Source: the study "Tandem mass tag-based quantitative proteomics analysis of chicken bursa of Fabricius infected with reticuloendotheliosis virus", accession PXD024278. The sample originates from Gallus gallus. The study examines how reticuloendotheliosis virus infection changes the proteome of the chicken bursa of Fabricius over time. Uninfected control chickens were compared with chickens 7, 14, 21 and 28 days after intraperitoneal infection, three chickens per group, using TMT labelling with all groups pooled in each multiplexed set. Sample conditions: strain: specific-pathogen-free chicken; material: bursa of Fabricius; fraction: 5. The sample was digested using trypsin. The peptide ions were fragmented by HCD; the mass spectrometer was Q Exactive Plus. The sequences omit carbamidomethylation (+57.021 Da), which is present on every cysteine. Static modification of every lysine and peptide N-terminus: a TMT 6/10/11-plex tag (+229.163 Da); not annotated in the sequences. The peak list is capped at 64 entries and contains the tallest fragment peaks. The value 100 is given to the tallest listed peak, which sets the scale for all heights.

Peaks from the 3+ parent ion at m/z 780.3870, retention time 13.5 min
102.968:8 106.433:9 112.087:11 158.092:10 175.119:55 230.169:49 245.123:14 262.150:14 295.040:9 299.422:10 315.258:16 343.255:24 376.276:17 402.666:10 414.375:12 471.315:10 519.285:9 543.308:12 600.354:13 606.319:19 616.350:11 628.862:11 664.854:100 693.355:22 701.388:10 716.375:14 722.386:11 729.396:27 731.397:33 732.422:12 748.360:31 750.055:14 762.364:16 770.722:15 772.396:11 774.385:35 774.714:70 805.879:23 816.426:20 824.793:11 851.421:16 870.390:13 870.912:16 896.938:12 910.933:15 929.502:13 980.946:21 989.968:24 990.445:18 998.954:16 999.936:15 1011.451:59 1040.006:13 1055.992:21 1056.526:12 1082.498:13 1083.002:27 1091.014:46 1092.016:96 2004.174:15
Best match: LQEESLRQDCASSSASVSR, 99%
Elemental formula: C90[13C]4H160N29[15N]O37S
Error: +0.2 ppm
Source protein: SLAIN motif-containing protein-like (LOC100859468, A0A8V0YHX2)
Location: 376-394
Species: Gallus gallus
Neutral mass: 2338.139 Da
Order taken from the database: Q8-D9, A11-S12, A15-S16
What each peak is:
102.968 8 ?
106.433 9 ?
112.087 11 imm R-NH3
158.092 10 y1-NH3
175.119 55 y1
230.169 49 cleaved tag
245.123 14 y2-NH3
262.150 14 y2
295.040 9 ?
299.422 10 ?
315.258 16 a1
343.255 24 b1
376.276 17 ?
402.666 10 ?
414.375 12 ?
471.315 10 b2
519.285 9 y5
543.308 12 b7²⁺
600.354 13 b3
606.319 19 y6
616.350 11 ?
628.862 11 ?
664.854 100 b9²⁺
693.355 22 y7
701.388 10 ?
716.375 14 ?
722.386 11 ?
729.396 27 b4
731.397 33 ?
732.422 12 ?
748.360 31 ?
750.055 14 ?
762.364 16 y14²⁺
770.722 15 ?
772.396 11 ?
774.385 35 prec-H2O³⁺
774.714 70 prec-NH3³⁺
805.879 23 y15²⁺
816.426 20 b5
824.793 11 ?
851.421 16 y9
870.390 13 y16²⁺
870.912 16 ?
896.938 12 ?
910.933 15 b14²⁺
929.502 13 b6
980.946 21 ?
989.968 24 b16²⁺
990.445 18 y18-NH3²⁺
998.954 16 y18²⁺
999.936 15 ?
1011.451 59 y10
1040.006 13 ?
1055.992 21 ?
1056.526 12 ?
1082.498 13 ?
1083.002 27 ?
1091.014 46 ?
1092.016 96 ?
2004.174 15 ?